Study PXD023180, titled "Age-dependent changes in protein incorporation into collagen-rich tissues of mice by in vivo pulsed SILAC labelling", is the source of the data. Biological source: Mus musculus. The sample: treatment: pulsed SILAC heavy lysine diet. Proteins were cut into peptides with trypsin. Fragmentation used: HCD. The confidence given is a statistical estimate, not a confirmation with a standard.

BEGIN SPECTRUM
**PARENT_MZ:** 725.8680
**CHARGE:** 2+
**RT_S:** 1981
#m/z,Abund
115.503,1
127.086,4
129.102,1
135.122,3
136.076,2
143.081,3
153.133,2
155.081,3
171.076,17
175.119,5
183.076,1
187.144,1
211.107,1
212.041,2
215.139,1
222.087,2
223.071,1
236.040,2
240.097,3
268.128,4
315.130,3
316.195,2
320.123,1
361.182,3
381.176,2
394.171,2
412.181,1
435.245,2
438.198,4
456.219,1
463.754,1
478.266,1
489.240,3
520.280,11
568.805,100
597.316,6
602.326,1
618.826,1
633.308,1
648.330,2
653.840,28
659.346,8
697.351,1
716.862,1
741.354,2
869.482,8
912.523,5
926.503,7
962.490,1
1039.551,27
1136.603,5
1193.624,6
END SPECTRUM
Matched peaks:
568.805	y11^2
653.840	y13^2
1039.551	y10
171.076	P[+15.9949]G internal
520.280	y10^2
869.482	y8
659.346	y6
926.503	y9
1193.624	y12
597.316	y12^2
1136.603	y11
175.119	y1
268.128	P[+15.9949]GP internal
127.086	GP-28 internal
438.198	P[+15.9949]GPP[+15.9949]G internal
155.081	GP internal
361.182	y3
143.081	P[+15.9949]G-28 internal
240.097	b3-18
315.130	b4
489.240	y4
381.176	P[+15.9949]GPP[+15.9949] internal
435.245	y8^2
394.171	b5-18
463.754	y9^2
602.326	y5
716.862	precursor-18^2
211.107	PP[+15.9949] internal
697.351	y14^2
412.181	b5
962.490	b11
478.266	PP[+15.9949]GPI internal
Peptide matches:
  GSP[+15.9949]GPP[+15.9949]GPIGLQGER, 0.90
Molecular formula: C61H99N19O22
Calculated mass: 1449.7212 Da
Error: +0.2 ppm
Backbone bonds with an ion: 12 of 14
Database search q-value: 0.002
Neutral mass: 1449.721 Da